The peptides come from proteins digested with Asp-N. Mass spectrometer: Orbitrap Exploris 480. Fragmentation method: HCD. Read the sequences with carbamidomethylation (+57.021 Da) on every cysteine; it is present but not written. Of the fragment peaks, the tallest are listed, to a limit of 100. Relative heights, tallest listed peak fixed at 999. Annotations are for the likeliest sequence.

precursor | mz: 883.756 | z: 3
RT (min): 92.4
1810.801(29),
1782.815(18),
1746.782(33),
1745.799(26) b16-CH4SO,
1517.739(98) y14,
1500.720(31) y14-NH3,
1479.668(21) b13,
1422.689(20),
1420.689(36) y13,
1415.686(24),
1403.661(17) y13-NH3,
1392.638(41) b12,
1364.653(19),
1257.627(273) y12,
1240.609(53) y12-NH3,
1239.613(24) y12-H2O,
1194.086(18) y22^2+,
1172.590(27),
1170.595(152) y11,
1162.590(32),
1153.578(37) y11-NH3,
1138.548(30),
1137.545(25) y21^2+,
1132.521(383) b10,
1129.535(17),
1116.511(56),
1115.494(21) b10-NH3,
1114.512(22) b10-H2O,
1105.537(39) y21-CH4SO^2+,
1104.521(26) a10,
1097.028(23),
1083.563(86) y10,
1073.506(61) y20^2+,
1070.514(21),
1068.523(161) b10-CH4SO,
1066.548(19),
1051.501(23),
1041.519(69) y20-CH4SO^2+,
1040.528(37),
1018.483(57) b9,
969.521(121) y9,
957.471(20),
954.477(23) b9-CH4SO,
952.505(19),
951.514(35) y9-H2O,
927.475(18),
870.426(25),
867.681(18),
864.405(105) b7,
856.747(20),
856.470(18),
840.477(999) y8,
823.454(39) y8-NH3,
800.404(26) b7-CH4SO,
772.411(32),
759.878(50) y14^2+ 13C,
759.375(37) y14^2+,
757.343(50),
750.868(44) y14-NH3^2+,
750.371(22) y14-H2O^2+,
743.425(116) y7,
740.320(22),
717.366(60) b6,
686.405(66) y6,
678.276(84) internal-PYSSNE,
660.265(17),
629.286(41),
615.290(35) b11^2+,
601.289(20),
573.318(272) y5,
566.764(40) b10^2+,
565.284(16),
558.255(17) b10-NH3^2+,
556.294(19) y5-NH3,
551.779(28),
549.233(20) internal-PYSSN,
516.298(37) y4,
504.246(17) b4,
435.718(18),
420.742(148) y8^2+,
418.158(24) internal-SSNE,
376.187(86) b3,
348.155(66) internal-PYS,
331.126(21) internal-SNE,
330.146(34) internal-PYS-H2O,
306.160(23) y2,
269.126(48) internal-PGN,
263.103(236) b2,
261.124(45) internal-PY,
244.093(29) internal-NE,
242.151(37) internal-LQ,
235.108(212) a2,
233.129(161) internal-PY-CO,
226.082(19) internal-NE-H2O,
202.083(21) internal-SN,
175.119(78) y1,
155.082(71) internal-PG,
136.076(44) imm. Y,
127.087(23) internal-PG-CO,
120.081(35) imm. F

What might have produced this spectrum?
DFLQGRM(ox)PGNPYSSNEPGIGPLMR
Match confidence: almost certain, 99%